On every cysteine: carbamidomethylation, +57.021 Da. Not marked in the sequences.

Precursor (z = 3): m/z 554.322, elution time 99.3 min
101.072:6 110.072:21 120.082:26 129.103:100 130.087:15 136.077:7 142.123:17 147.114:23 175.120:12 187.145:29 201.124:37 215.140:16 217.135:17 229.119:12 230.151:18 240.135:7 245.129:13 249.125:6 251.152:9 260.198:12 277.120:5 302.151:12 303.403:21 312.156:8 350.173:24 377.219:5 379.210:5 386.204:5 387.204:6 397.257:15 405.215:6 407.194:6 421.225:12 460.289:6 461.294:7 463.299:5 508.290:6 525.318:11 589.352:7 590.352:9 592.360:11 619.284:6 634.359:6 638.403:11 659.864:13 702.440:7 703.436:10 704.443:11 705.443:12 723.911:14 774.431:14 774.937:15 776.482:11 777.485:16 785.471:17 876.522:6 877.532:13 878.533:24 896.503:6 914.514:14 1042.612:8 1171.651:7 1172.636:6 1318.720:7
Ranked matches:
1) ITKFEKEFLQHIK (0.99)
Calculated mass: 1659.9348 Da | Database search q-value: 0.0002 | Organism: Drosophila melanogaster
Peak assignments:
ion	m/z
y1	147.114
y2	260.198
y3	397.257
y4	525.318
y5	638.403
y6	785.471
y7	914.514
y8	1042.612
y9	1171.651
y10	1318.720
y10 2+	659.864
y11 2+	723.911
y12 2+	774.431
b2	215.140
y1-H2O	129.103
y1-NH3	130.087
y4-NH3	508.290
y7-H2O	896.503
a2	187.145
TKF internal	377.219
LQH internal	379.210
KFE-H2O internal	387.204
KFE internal	405.215
immonium Q	101.072
immonium H	110.072
immonium F	120.082
y12 2+ isotope	774.937

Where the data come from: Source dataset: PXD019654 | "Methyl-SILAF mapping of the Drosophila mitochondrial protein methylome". The material is from Drosophila melanogaster. The study maps mitochondrial protein methylation in Drosophila larvae using stable isotope labelling of amino acids in flies (methyl-SILAF) on holidic food. These runs appear to test whether folate species contribute methyl groups to proteins: larvae were fed heavy-labelled serine and total lysates were compared with a background run. Enzyme used for proteolysis: trypsin. Tandem mass spectra were obtained by HCD.